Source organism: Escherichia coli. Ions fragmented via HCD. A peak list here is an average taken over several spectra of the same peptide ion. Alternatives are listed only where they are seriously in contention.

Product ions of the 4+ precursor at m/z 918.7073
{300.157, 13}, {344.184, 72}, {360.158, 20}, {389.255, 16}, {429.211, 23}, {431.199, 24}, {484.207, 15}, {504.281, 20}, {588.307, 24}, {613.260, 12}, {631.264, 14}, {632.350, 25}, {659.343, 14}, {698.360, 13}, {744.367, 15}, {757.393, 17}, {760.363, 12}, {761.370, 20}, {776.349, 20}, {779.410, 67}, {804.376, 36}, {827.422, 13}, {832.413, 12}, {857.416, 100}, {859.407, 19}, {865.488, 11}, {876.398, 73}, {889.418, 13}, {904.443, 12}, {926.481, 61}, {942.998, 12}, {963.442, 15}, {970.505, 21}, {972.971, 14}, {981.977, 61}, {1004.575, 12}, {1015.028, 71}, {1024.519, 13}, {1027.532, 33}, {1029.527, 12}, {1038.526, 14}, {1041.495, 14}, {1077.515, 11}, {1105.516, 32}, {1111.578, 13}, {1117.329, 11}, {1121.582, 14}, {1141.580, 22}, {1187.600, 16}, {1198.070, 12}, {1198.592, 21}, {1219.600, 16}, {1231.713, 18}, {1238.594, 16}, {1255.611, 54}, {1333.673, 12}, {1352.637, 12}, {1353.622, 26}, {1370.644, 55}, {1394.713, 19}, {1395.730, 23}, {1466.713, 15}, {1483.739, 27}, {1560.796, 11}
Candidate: AGAGTDSAIDSLKPYLETGDIIIDGGNTFFQDTIR
Posterior probability: 0.99
Lower-ranked matches: none
Modified residues: none | Monoisotopic mass: 3670.8003 Da | Matched intensity: 50% | Stretches of unproven order: A1-A8, S11-K13, P14-L16, E17-D20, T33-R35
Matched peaks:
{300.157, 13} AID internal, {344.184, 72} LET internal, {360.158, 20} unassigned, {389.255, 16} y(3), {429.211, 23} unassigned, {431.199, 24} unassigned, {484.207, 15} unassigned, {504.281, 20} y(4), {588.307, 24} unassigned, {613.260, 12} b(8)-H2O, {631.264, 14} b(8), {632.350, 25} y(5), {659.343, 14} unassigned, {698.360, 13} unassigned, {744.367, 15} b(9), {757.393, 17} unassigned, {760.363, 12} unassigned, {761.370, 20} unassigned, {776.349, 20} unassigned, {779.410, 67} y(6), {804.376, 36} unassigned, {827.422, 13} unassigned, {832.413, 12} unassigned, {857.416, 100} unassigned, {859.407, 19} b(10), {865.488, 11} unassigned, {876.398, 73} unassigned, {889.418, 13} unassigned, {904.443, 12} y(16)-NH3^2, {926.481, 61} y(7), {942.998, 12} unassigned, {963.442, 15} unassigned, {970.505, 21} unassigned, {972.971, 14} b(20)-H2O^2, {981.977, 61} b(20)^2, {1004.575, 12} unassigned, {1015.028, 71} unassigned, {1024.519, 13} unassigned, {1027.532, 33} y(8), {1029.527, 12} b(21)-H2O^2, {1038.526, 14} b(21)^2, {1041.495, 14} b(12)-H2O, {1077.515, 11} unassigned, {1105.516, 32} unassigned, {1111.578, 13} unassigned, {1117.329, 11} unassigned, {1121.582, 14} unassigned, {1141.580, 22} y(9), {1187.600, 16} b(13), {1198.070, 12} unassigned, {1198.592, 21} y(10), {1219.600, 16} unassigned, {1231.713, 18} unassigned, {1238.594, 16} y(11)-NH3, {1255.611, 54} y(11), {1333.673, 12} unassigned, {1352.637, 12} y(12)-H2O, {1353.622, 26} y(12)-NH3, {1370.644, 55} y(12), {1394.713, 19} unassigned, {1395.730, 23} unassigned, {1466.713, 15} y(13)-NH3, {1483.739, 27} y(13), {1560.796, 11} b(16)